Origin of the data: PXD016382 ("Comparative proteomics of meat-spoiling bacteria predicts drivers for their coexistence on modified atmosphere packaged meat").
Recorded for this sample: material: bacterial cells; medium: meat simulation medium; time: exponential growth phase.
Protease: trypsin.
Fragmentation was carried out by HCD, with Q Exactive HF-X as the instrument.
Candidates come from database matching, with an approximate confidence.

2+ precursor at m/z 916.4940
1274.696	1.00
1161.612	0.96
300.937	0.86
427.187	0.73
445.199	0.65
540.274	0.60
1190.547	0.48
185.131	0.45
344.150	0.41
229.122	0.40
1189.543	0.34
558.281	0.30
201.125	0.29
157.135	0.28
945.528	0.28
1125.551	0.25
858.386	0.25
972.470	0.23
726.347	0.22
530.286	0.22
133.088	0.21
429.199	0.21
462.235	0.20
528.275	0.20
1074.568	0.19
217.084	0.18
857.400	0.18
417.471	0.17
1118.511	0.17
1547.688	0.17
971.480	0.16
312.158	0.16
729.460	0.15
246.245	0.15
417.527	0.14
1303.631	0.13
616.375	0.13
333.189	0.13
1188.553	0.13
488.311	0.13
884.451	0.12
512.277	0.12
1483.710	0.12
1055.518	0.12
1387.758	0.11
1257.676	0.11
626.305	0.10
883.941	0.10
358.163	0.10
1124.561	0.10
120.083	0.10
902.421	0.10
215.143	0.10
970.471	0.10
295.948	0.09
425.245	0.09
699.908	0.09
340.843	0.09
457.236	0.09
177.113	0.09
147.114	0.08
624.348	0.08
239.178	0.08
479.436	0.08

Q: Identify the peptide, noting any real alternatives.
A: {"DLDTILSETDIQDLLK": "99%"}

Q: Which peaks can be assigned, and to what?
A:
  147.114 y(1)
  488.311 y(4)
  616.375 y(5)
  729.460 y(6)
  945.528 y(8)
  1074.568 y(9)
  1161.612 y(10)
  1274.696 y(11)
  1387.758 y(12)
  229.122 b(2)
  344.150 b(3)
  445.199 b(4)
  558.281 b(5)
  1257.676 y(11)-NH3
  427.187 b(4)-H2O
  540.274 b(5)-H2O
  970.471 b(9)-H2O
  201.125 a(2)
  530.286 a(5)
  215.143 int(TI)
  217.084 int(DT)
Further peaks fit a co-eluting peptide: ALVDEIAM(ox)LMTYEASR [z=2] - b(2) 185.131, y(3) 333.189, y(4) 462.235, b(5) 528.275, y(6) 726.347, y(10) 1188.553